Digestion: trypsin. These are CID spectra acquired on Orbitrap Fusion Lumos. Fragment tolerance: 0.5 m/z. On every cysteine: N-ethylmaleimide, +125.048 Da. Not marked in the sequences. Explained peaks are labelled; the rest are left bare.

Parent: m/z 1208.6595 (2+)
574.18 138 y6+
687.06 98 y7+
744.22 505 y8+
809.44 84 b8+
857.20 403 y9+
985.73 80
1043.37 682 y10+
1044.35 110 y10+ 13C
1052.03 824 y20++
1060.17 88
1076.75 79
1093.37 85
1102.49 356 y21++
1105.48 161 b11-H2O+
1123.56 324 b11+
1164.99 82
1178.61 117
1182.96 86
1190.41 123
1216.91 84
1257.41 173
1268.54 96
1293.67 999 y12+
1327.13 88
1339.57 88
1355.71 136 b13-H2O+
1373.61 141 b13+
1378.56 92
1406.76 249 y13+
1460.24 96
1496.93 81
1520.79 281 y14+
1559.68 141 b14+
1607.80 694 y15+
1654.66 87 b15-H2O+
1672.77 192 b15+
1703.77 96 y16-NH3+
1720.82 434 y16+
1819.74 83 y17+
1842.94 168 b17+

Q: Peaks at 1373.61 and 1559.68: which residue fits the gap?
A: A residue mass of 186.08, that of tryptophan (W), matches the observed gap of 186.07.

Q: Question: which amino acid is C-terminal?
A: Lysine [K].

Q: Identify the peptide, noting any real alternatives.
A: VLTPADVISNISYWLGLAEGIGK (99%)